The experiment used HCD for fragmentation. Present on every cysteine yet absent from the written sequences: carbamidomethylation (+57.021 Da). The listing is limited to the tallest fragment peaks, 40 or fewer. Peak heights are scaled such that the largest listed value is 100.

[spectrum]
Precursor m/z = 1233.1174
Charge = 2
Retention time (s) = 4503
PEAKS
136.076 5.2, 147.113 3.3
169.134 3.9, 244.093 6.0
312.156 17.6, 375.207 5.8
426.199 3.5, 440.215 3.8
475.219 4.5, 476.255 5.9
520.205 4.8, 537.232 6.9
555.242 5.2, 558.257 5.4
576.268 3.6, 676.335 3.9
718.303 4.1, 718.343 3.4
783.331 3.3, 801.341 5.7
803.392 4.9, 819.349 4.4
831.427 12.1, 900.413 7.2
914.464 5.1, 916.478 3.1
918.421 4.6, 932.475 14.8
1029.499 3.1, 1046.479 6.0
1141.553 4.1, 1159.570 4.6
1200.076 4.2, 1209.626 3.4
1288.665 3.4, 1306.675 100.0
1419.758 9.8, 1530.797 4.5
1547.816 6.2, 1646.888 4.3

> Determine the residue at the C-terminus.
Lysine [K].

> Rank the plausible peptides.
ENPVDYTVQIPPSTTYAITPMK
Confidence: very high, 99%
Alternative assignments: n/a

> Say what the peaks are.
y12+ 1306.68, internal PVD 312.16, y13+ 1419.76, b8-H2O+ 900.41, b5-H2O+ 537.23, y14+ 1547.82, b9+ 1046.48, b2+ 244.09, y4+ 476.26, y3+ 375.21, b7-H2O+ 801.34, b5+ 555.24, Y immonium 136.08, b10+ 1159.57, b8+ 918.42, internal PVDY 475.22, y14-NH3+ 1530.80, b7+ 819.35, y15+ 1646.89, b6+ 718.30, b10-H2O+ 1141.55, b4+ 440.22, internal PVDYT 576.27, internal NPVD 426.20, y12-H2O+ 1288.67, y11+ 1209.63, y1+ 147.11

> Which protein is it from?
Interleukin enhancer-binding factor 3 (ILF3, Q12906), residues 350 to 371.

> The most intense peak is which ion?
Identity of m/z 1306.675: y12+ - the last 12 residues (PPSTTYAITPMK), charge 1+.

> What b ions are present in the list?
b2, b4, b5, b6, b7, b8, b9 and b10.